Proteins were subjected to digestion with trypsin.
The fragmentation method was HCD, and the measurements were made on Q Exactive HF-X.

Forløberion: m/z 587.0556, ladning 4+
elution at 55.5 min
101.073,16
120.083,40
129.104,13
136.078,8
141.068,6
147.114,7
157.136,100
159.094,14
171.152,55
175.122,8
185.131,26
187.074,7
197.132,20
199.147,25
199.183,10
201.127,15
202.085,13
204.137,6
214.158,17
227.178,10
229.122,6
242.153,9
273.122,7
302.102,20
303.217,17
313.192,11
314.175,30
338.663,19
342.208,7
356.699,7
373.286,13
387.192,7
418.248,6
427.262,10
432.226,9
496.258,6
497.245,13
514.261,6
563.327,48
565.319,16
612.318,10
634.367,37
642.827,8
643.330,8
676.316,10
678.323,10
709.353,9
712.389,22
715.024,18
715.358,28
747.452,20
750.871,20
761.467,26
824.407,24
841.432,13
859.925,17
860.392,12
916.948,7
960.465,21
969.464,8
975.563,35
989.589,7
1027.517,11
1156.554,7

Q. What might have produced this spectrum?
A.
* AIQLSNAFTDKEWEFFDRK - confident

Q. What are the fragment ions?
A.
101.07: imm Q
120.08: imm F
129.10: y1-H2O
147.11: y1
157.14: a2
159.09: imm W
185.13: b2
273.12: int(SNA)
303.22: y2
313.19: b3
356.70: y5^2
418.25: y3
514.26: y7^2
565.32: y4
642.83: y9^2
643.33: y9^2+i
712.39: y5
750.87: y11^2
824.41: y12^2
841.43: y6
859.93: y13^2
916.95: y14^2
960.47: y15^2
1027.52: y7
1156.55: y8

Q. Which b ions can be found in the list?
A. b2 and b3.

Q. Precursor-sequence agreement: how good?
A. We calculate m/z 587.0445, so the error is +19.0 ppm.

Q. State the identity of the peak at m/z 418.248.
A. m/z: 418.248 | Ion: y3 | Description: the last 3 residues (DRK), charge 1+

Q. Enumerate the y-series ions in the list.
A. y1, y2, y3, y4, y5, y6, y7, y8, y9, y11, y12, y13, y14 and y15.